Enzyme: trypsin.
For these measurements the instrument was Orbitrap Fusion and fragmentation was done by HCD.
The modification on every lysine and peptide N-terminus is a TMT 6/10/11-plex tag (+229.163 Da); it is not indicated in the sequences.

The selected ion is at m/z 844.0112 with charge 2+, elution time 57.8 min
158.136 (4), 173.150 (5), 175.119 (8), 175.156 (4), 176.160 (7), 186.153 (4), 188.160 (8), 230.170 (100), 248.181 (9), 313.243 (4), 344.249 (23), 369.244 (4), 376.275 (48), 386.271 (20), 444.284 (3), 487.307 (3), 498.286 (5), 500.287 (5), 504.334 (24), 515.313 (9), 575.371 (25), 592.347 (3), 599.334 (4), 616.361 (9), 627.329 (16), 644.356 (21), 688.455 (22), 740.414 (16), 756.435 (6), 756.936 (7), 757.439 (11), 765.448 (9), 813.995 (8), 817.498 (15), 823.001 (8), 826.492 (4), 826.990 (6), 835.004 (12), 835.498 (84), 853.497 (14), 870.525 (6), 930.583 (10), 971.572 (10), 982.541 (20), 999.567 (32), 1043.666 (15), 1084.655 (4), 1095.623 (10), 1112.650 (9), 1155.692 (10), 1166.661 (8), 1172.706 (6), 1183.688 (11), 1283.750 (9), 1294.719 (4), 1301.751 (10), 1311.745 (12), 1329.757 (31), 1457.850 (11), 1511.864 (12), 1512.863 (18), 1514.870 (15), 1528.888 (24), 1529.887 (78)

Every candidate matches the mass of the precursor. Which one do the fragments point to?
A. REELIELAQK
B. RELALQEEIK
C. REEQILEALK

A.

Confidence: confident, 99%
Ions assigned: 230.17 -> intact tag, 835.50 -> precursor-NH3^2+, 376.28 -> y1, 999.57 -> b6, 575.37 -> y3, 504.33 -> y2, 688.46 -> y4, 644.36 -> b3, 386.27 -> b1, 982.54 -> b6-NH3, 740.41 -> b4-NH3, 627.33 -> b3-NH3, 817.50 -> y5, 1043.67 -> y7, 853.50 -> b5-NH3, 1311.75 -> b9, 835.00 -> precursor-H2O^2+, 1183.69 -> b8, 757.44 -> b4, 1301.75 -> y9, 1095.62 -> b7-NH3, 930.58 -> y6, 1155.69 -> a8, 971.57 -> a6, 515.31 -> b2, 1283.75 -> y9-H2O, 616.36 -> a3, 1112.65 -> b7, 1166.66 -> b8-NH3, 870.53 -> b5, 1172.71 -> y8, 500.29 -> b6^2+, 498.29 -> b2-NH3, 1084.66 -> a7, 1294.72 -> b9-NH3, 487.31 -> y2-NH3, 592.35 -> b8^2+